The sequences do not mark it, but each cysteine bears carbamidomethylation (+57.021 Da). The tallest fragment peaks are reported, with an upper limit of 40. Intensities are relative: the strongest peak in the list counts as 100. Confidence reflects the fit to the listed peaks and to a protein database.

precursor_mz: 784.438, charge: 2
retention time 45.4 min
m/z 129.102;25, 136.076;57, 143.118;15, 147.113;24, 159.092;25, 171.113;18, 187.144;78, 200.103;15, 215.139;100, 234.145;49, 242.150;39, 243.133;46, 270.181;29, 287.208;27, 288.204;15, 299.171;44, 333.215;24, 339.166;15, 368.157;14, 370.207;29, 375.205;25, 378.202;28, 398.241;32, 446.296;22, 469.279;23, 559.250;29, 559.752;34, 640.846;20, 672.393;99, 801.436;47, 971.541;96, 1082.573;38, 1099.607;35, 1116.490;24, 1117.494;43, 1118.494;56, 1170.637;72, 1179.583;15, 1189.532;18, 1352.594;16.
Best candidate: VGLQAQGIEPELVSK
Posterior probability: 99%
Competing matches: none close
Bonds covered: 10 of 14
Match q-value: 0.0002
Organism: Psylliodes chrysocephalus
Peak assignments:
m/z 129.102;25 (a2), 136.076;57 (n/a), 143.118;15 (internal GL-CO), 147.113;24 (y1), 159.092;25 (n/a), 171.113;18 (internal GL), 187.144;78 (n/a), 200.103;15 (internal QA), 215.139;100 (internal IE-CO), 234.145;49 (y2), 242.150;39 (internal LQ), 243.133;46 (internal IE), 270.181;29 (b3), 287.208;27 (n/a), 288.204;15 (n/a), 299.171;44 (internal GLQ), 333.215;24 (y3), 339.166;15 (n/a), 368.157;14 (n/a), 370.207;29 (internal GLQA), 375.205;25 (n/a), 378.202;28 (n/a), 398.241;32 (b4), 446.296;22 (y4), 469.279;23 (b5), 559.250;29 (n/a), 559.752;34 (n/a), 640.846;20 (y12-H2O(2+)), 672.393;99 (y6), 801.436;47 (y7), 971.541;96 (y9), 1082.573;38 (y10-NH3), 1099.607;35 (y10), 1116.490;24 (n/a), 1117.494;43 (n/a), 1118.494;56 (n/a), 1170.637;72 (y11), 1179.583;15 (n/a), 1189.532;18 (n/a), 1352.594;16 (n/a).

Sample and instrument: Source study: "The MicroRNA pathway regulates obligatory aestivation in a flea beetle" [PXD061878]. Source organism: Psylliodes chrysocephalus. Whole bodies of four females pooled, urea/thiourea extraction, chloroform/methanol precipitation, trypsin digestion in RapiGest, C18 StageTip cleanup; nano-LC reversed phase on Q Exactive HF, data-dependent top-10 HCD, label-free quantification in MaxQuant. Recorded for this sample: material: whole body, adult females (pool of 4). Digestion: trypsin. The technique used to fragment the peptides was HCD.